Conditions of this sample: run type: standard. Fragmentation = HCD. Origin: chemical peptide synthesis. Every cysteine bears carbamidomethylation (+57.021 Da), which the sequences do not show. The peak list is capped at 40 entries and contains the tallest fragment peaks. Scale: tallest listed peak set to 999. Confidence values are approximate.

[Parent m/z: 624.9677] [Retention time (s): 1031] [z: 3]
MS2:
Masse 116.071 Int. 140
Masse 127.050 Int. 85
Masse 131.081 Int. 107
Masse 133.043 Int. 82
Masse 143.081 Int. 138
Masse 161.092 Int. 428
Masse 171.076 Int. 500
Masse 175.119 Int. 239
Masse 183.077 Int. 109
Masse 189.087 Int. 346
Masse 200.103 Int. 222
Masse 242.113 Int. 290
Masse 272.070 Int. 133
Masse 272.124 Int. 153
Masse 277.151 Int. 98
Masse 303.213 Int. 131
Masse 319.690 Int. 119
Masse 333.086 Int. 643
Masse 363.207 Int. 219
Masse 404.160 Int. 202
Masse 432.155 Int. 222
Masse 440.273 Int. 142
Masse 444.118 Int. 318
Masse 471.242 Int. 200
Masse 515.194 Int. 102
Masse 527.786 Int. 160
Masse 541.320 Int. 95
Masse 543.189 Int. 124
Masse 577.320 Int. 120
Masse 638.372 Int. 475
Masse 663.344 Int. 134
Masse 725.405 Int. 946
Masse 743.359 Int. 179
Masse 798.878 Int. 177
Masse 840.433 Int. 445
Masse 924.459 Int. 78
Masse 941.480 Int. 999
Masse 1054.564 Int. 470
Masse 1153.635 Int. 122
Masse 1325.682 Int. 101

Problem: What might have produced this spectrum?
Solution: TSAQCGDVITDSPTHKR, near certain, 99%

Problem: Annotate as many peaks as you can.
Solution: 941.480 y8; 725.405 y6; 333.086 int CGD; 171.076 b2-18; 638.372 y5; 1054.564 y9; 840.433 y7; 161.092 a2; 189.087 b2; 242.113 b3-18; 175.119 y1; 200.103 int AQ; 432.155 int CGDV; 363.207 y6(2+); 471.242 y8(2+); 743.359 y13(2+); 798.878 y14-17(2+); 527.786 y9(2+); 272.124 int GDV; 440.273 y3; 663.344 y12(2+); 303.213 y2; 1153.635 y10; 577.320 y10(2+); 319.690 y5(2+); 1325.682 y12; 541.320 y4; 133.043 imm. C(cam); 924.459 y8-17

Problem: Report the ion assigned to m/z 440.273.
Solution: Peak m/z 440.273 -> y3: the last 3 residues (HKR), charge 1+.

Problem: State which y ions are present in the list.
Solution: y1, y2, y3, y4, y5, y6, y7, y8, y9, y10, y12 and y13.

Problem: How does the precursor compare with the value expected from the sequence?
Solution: +0.9 ppm, based on a calculated m/z of 624.9671.

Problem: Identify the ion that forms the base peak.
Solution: The identity of the m/z 941.480 peak is y8: the last 8 residues (TDSPTHKR), charge 1+.